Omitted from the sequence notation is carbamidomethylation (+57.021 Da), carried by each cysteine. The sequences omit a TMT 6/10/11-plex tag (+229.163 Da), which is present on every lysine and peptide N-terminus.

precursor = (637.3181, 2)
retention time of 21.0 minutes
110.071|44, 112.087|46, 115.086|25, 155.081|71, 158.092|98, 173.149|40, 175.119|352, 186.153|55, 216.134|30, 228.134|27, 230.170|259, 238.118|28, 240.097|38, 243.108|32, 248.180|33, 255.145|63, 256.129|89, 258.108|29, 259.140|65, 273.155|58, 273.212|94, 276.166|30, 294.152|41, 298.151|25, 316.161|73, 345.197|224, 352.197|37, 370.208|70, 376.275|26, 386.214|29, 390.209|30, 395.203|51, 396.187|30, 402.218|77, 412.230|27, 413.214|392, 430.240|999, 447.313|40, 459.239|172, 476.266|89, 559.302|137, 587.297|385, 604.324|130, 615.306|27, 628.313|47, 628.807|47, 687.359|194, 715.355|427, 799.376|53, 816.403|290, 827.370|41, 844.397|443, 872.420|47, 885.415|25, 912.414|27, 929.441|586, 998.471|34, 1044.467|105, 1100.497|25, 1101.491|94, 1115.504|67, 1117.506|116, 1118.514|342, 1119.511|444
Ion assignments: 112.087 = immonium R-NH3 | 155.081 = int(PG) | 158.092 = y1-NH3 | 175.119 = y1 | 230.170 = tag ion | 238.118 = int(PGT-H2O) | 240.097 = int(QE-H2O) | 243.108 = int(GGQ) | 256.129 = int(PGT) | 258.108 = int(QE) | 259.140 = y2-NH3 | 276.166 = y2 | 316.161 = y3-NH3 | 345.197 = b1 | 402.218 = b2 | 412.230 = y4-H2O | 413.214 = y4-NH3 | 430.240 = y4 | 459.239 = b3 | 559.302 = a4 | 587.297 = b4 | 628.313 = precursor-H2O++ | 628.807 = precursor-NH3++ | 687.359 = a5 | 715.355 = b5 | 816.403 = a6 | 827.370 = b6-NH3 | 844.397 = b6 | 872.420 = y8 | 912.414 = y9-NH3 | 929.441 = y9 | 998.471 = b8
Best hit: DGGQQEPGTR [99%]
Modified residues: only the fixed ones
Elemental formula: C48[13C]4H85N16[15N]O20
Calculated mass: 1272.6261 Da
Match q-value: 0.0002
Taxon: Homo sapiens
Observed mass: 1272.622 Da

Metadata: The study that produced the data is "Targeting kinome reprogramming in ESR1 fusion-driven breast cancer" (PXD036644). The study's record names Homo sapiens and Mus musculus. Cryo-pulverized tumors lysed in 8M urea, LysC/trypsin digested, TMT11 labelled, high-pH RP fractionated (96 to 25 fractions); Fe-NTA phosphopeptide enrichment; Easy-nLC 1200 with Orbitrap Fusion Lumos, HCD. Experimental condition: material: patient-derived xenograft tumor; clinical group: ER-positive breast cancer; fraction: 04. Digested with trypsin. Peptides were fragmented with HCD.